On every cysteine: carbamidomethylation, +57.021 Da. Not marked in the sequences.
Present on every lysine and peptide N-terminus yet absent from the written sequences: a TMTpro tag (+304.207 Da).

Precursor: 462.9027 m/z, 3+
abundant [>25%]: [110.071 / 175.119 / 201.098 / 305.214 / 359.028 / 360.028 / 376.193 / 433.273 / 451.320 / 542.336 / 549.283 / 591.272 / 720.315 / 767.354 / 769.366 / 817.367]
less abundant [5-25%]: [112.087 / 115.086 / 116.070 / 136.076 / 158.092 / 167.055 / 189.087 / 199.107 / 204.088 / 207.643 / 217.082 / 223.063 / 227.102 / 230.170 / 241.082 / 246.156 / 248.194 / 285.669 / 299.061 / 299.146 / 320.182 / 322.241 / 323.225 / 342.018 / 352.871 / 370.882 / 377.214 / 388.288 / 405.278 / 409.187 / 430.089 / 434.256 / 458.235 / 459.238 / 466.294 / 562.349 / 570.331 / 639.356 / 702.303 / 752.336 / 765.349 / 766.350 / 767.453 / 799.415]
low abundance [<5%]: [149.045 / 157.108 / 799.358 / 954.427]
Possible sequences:
1) QHPEEASER [0.99]
Modifications: only the fixed ones | Mass error: +0.2 ppm | Matched intensity: 52% | Backbone bonds with an ion: 5 of 8 | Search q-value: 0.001 | Species: Mus musculus | Observed mass: 1385.686 Da | Order not shown by the fragments: E5-E8
Fragment annotation:
imm H: 110.071
imm R-NH3: 112.087
y1-H2O: 157.108
y1-NH3: 158.092
y1: 175.119
SE-CO internal: 189.087
PE-CO internal: 199.107
SE internal: 217.082
PE internal: 227.102
b2^2: 285.669
tag ion: 305.214
a1: 405.278
y7^2: 409.187
b1: 433.273
a2: 542.336
b2: 570.331
y5: 591.272
y6-H2O: 702.303
y6: 720.315
y7-H2O: 799.358
y7: 817.367
y8: 954.427

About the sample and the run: Species of origin: Mus musculus. Recorded for this sample: material: chondrocytes; extract: total protein (unenriched); fraction: 05. Protease: trypsin. For these measurements the instrument was Orbitrap Fusion Lumos.